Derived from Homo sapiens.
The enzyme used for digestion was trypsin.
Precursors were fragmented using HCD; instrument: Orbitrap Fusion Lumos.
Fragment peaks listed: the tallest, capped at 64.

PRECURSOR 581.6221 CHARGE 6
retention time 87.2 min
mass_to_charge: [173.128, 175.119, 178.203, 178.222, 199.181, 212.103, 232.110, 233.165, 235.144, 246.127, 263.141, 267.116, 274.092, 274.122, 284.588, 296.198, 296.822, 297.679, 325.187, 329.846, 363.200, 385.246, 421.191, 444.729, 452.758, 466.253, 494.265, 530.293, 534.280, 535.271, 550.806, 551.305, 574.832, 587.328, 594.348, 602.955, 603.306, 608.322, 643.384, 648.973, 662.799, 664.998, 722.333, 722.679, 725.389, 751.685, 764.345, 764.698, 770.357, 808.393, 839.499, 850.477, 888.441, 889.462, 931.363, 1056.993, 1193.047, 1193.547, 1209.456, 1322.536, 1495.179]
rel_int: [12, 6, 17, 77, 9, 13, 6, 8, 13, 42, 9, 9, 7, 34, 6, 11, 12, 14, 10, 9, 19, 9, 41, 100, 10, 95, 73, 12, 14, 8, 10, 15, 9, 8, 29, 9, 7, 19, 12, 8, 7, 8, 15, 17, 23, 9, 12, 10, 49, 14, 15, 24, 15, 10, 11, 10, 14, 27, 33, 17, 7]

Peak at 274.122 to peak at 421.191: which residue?
Between the peaks lies a gap of 147.069, matching phenylalanine (F), for which the residue mass is 147.068.

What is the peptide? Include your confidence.
C[+57.0215]LFIK[+114.0429]SSLLGSGDWHQYYDIVYMKPHGR [very strong, 99%]

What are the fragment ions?
175.119 → y1
235.144 → internal VY-CO
246.127 → a2
263.141 → internal VY
274.122 → b2
296.822 → y7+++
297.679 → y5++
329.846 → y8+++
363.200 → y6++
421.191 → b3
444.729 → y7++
466.253 → y4
494.265 → y8++
530.293 → internal IK[+114.0429]SS
534.280 → b4
550.806 → y9++
594.348 → y5
602.955 → y14+++
608.322 → y10++
664.998 → y15+++
722.333 → y17+++
725.389 → y6
770.357 → y19+++
888.441 → y7
1193.047 → b19++
1193.547 → b19++ iso1